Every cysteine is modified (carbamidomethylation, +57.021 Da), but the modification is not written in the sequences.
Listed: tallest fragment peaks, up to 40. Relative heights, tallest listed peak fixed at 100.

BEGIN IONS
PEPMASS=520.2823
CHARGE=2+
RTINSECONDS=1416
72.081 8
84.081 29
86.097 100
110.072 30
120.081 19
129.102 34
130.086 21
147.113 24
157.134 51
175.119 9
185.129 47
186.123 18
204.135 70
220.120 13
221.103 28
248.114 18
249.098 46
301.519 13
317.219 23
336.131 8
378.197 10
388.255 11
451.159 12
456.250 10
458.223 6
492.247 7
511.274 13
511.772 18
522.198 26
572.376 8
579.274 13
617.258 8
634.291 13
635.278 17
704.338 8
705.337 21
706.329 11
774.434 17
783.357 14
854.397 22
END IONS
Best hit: QHSDALAIGK
Probability correct: 0.99
Modifications: none
Formula: C44H74N14O15
Precursor mass error: +4.1 ppm
Matched intensity: 79%
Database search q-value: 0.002
Protein match: 3-hydroxyacyl-CoA dehydrogenase NAD-binding domain-containing protein (OGH68_29135, A0ABY6IHF2)
Protein positions: 104-113
Species: Streptomyces peucetius
Assignments: 84.081 is immonium K-NH3, 86.097 is immonium L/I, 110.072 is immonium H, 129.102 is y1-H2O, 130.086 is y1-NH3, 147.113 is y1, 157.134 is int AL-CO, 185.129 is int AL, 186.123 is y2-H2O, 204.135 is y2, 248.114 is b2-H2O, 249.098 is b2-NH3, 317.219 is y3, 336.131 is b3-NH3, 388.255 is y4, 451.159 is b4-NH3, 456.250 is y9^2, 511.274 is precursor-H2O^2, 511.772 is precursor-NH3^2, 522.198 is b5-NH3, 572.376 is y6, 634.291 is b6-H2O, 635.278 is b6-NH3, 705.337 is b7-H2O, 774.434 is y8

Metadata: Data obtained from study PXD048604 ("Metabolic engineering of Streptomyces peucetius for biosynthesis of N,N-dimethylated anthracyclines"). Source organism: Streptomyces peucetius subsp. caesius. Digestion: trypsin. Mass spectrometer: Q Exactive HF. Fragmentation method: HCD.